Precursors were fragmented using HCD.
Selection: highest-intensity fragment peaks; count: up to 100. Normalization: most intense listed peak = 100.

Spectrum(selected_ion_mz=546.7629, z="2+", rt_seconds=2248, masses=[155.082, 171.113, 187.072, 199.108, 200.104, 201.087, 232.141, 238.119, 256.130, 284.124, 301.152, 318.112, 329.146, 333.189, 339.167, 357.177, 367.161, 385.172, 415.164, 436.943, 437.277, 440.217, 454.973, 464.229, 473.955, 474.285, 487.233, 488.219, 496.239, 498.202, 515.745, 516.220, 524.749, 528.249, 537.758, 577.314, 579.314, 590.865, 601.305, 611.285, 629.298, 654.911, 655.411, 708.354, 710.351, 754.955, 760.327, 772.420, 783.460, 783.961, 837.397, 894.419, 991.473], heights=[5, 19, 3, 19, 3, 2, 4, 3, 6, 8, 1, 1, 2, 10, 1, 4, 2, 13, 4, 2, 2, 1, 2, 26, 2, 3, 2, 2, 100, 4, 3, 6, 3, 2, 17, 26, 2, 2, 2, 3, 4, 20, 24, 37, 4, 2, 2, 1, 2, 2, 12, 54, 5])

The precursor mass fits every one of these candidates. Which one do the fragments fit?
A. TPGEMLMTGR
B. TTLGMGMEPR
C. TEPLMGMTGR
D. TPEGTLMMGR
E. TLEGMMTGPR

Select A (TPGEMLMTGR).

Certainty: 99%
Marked peaks: 155.08 [PG internal]; 171.11 [a2]; 187.07 [GE internal]; 199.11 [b2]; 232.14 [y2]; 238.12 [b3-H2O]; 256.13 [b3]; 284.12 [PGE internal]; 318.11 [GEM internal]; 333.19 [y3]; 357.18 [a4]; 367.16 [b4-H2O]; 385.17 [b4]; 415.16 [PGEM internal]; 464.23 [y4]; 487.23 [y9-H2O 2+]; 496.24 [y9 2+]; 498.20 [b5-H2O]; 528.25 [PGEML internal]; 537.76 [prec-H2O 2+]; 577.31 [y5]; 601.31 [a6]; 611.29 [b6-H2O]; 629.30 [b6]; 708.35 [y6]; 837.40 [y7]; 894.42 [y8]; 991.47 [y9]